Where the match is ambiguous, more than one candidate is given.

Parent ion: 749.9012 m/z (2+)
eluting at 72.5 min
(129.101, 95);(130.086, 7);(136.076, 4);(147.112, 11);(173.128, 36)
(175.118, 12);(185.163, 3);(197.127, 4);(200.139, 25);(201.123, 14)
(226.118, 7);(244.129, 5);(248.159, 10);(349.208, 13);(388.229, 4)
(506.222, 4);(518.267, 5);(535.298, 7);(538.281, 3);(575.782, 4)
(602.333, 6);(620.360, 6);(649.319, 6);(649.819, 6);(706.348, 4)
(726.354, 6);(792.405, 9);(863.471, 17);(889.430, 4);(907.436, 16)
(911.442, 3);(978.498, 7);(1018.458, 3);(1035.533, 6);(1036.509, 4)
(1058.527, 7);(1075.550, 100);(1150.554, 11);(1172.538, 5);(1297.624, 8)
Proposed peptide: (pyro)-QLAKPDNTLFVNR
Certainty: 0.99
Mods: cyclisation to pyroglutamate on the N-terminus
Chemical formula: C67H107N19O20
Precursor error: -4.1 ppm
Intensity explained: 34%
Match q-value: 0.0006
From protein: Vacuolar protein sorting-associated protein 8 homolog (VPS8, Q8N3P4)
Neutral mass: 1497.788 Da
Matched peaks:
y1	175.118
a2	197.127
y3	388.229
y4-17	518.267
y4	535.298
y9^2+	538.281
y10^2+	602.333
y7	863.471
y8	978.498
y9-17	1058.527
y9	1075.550

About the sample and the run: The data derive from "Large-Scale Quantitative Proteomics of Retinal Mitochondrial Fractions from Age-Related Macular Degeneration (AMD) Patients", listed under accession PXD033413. Material from Homo sapiens was analysed. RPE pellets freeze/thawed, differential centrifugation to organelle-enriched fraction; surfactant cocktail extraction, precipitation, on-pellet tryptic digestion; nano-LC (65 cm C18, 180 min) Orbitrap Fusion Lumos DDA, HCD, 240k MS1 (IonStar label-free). The sample: material: retinal pigment epithelium, organelle-enriched fraction; clinical group: no AMD (Minnesota Grading System stage 1). Cleavage enzyme: trypsin. The peptides were measured on Orbitrap Fusion Lumos.